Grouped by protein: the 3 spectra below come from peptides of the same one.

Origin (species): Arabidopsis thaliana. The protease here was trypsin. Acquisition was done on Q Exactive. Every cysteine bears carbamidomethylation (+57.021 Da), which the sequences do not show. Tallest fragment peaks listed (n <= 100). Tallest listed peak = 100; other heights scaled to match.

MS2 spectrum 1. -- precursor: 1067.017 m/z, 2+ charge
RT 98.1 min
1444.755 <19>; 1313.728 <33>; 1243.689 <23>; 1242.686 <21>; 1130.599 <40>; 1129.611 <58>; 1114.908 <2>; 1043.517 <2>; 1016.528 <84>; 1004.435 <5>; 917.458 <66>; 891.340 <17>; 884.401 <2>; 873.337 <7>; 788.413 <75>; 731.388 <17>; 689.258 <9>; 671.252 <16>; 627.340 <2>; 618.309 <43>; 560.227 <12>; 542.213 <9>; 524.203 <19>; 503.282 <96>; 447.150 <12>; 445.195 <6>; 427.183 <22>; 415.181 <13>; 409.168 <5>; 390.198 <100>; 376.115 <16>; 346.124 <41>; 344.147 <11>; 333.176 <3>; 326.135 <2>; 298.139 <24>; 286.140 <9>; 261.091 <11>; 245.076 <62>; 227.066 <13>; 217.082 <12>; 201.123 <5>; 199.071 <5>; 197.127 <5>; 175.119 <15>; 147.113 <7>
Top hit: EDVTDEMALLVEGLDIGGEK
Match probability: 99%
Other possibilities: -
Fragment matches: 390.198: y4; 503.282: y5; 1016.528: y10; 788.413: y8; 917.458: y9; 245.076: b2; 1129.611: y11; 618.309: y6; 346.124: internal-TDE; 1313.728: y13; 1243.689: y12 iso1; 427.183: b4-H2O; 1242.686: y12; 1444.755: y14; 891.340: b8; 731.388: y7; 671.252: b6-H2O; 376.115: internal-DEM; 415.181: internal-EGLD; 227.066: b2-H2O; 560.227: b5; 217.082: a2; 344.147: b3; 261.091: internal-EM; 689.258: b6; 542.213: b5-H2O; 286.140: internal-VEG; 147.113: y1; 873.337: b8-H2O; 445.195: b4; 201.123: internal-VT; 1004.435: b9; 333.176: y3; 326.135: b3-H2O

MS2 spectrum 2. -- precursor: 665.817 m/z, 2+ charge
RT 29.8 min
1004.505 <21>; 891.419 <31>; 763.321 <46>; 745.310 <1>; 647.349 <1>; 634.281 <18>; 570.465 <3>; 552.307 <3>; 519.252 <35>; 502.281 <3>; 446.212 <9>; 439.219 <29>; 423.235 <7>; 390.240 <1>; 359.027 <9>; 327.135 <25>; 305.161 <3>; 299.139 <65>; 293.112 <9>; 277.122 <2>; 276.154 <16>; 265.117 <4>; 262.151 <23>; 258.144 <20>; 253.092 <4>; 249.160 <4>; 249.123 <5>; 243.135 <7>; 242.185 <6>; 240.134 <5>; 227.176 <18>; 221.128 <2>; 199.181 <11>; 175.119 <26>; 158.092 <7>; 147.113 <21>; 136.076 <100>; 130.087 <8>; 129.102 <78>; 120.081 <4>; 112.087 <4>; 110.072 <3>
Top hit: YYLKEDGAESR
Match probability: 99%
Other possibilities: -
Fragment matches: 136.076: imm(Y); 299.139: a2; 763.321: y7; 519.252: y5; 891.419: y8; 175.119: y1; 327.135: b2; 262.151: y2; 1004.505: y9; 258.144: internal-KE; 634.281: y6; 446.212: y8++; 158.092: y1-NH3; 242.185: internal-LK; 240.134: internal-KE-H2O; 112.087: imm(R-NH3); 745.310: y7-H2O

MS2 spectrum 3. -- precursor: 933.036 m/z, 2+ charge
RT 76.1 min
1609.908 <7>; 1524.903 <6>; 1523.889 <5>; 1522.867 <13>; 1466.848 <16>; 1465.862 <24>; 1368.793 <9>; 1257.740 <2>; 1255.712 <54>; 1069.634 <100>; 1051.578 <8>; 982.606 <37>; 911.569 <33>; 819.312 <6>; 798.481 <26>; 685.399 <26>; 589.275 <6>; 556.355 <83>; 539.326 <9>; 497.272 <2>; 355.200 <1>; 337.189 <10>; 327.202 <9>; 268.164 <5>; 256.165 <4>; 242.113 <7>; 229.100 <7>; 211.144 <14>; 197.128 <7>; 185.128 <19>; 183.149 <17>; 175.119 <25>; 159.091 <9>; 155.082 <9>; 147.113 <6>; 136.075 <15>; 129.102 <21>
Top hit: IAASGPLWSALLEPGVKR
Match probability: 99%
Other possibilities: -
Fragment matches: 1069.634: y10; 556.355: y5; 1255.712: y11; 982.606: y9; 911.569: y8; 798.481: y7; 685.399: y6; 175.119: y1; 1465.862: y13; 185.128: b2; 183.149: internal-PL-CO; 211.144: internal-PL; 1522.867: y14; 1368.793: y12; 159.091: imm(W); 539.326: y5-NH3; 155.082: internal-GP; 1609.908: y15; 242.113: internal-SGP; 268.164: internal-GPL; 256.165: b3; 497.272: b6; 355.200: internal-SGPL

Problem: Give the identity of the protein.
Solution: Monosaccharide-sensing protein 1 (MSSP1, Q96290).

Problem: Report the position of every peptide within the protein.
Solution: EDVTDEMALLVEGLDIGGEK (210-229), YYLKEDGAESR (437-447), IAASGPLWSALLEPGVKR (492-509).

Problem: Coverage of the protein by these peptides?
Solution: Coverage 7% (49/734 residues).